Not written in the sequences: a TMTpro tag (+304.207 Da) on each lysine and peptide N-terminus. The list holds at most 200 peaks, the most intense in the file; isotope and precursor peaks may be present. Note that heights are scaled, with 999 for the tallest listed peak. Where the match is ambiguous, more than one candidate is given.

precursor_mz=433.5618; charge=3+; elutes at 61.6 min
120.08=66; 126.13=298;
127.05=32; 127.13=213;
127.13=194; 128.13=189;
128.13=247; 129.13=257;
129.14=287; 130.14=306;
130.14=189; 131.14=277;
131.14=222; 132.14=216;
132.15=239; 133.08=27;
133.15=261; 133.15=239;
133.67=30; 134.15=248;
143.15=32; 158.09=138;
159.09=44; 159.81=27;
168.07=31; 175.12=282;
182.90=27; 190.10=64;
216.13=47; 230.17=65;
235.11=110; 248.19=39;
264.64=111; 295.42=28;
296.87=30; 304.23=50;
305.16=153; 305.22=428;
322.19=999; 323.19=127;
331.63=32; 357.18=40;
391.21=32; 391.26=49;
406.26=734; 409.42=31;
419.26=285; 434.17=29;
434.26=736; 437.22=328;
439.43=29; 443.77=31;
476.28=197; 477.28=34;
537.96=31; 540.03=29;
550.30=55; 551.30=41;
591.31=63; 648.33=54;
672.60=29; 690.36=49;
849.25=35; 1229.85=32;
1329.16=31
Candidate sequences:
1. NGDGTIDFR	0.99
Modified residues: only the fixed ones
Chemical formula: C49[13C]7H88N14[15N]2O19
Cleavages seen: 8 of 8
Measured neutral mass: 1297.664 Da
Order not fixed by the main ion series: none
Assigned peaks: y1 +R (175.12), y2 +F (322.19), y3 +D (437.22), y4 +I (550.30), b1 +N (419.26), b2 +G (476.28), b3 +D (591.31), b4 +G (648.33), y1-NH3 (158.09), y2-NH3 (305.16), y6-H2O (690.36), a1 (391.26), F immonium (120.08), intact tag (305.22), reporter (126.13), reporter (127.13), reporter (127.13), reporter (128.13), reporter (128.13), reporter (129.13), reporter (129.14), reporter (130.14), reporter (130.14), reporter (131.14), reporter (131.14), reporter (132.14), reporter (132.15), reporter (133.15), reporter (133.15), reporter (134.15), y2 13C (323.19), b2 13C (477.28), y4 13C (551.30)

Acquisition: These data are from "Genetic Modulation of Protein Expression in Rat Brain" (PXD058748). The sample comes from Rattus norvegicus. Conditions of this sample: material: whole brain. Protease used: trypsin. Measured on Orbitrap Fusion (HCD).